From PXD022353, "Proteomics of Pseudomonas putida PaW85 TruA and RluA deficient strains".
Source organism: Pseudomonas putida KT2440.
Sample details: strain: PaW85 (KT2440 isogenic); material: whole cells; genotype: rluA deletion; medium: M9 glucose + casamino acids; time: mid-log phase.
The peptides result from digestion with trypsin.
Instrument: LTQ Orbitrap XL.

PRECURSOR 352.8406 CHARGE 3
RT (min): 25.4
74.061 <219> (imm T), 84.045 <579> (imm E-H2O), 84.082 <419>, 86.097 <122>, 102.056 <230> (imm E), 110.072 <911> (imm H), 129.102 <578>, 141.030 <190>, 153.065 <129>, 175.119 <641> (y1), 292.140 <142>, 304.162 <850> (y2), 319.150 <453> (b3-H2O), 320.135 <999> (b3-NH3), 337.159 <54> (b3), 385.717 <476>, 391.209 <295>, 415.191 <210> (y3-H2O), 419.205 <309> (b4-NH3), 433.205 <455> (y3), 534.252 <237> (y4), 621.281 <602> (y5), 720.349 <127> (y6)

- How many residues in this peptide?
  It contains 9 residues.

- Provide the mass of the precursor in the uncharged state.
  1055.500 Da, obtained as 3 × (m/z − 1.00728).

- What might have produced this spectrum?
  QAHVSTEER
P(correct): 99%
Not ruled out: none in contention

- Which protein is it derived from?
  Sulfate adenylyltransferase subunit 1 (cysNC, Q88NA8), residues 449 to 457.

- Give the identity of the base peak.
  The identity of the m/z 320.135 peak is b3-NH3: the first 3 residues (QAH), charge 1+ after loss of ammonia.

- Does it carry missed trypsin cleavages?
  No missed sites.

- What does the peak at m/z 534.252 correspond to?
  The signal at m/z 534.252 corresponds to y4, namely the last 4 residues (TEER), charge 1+.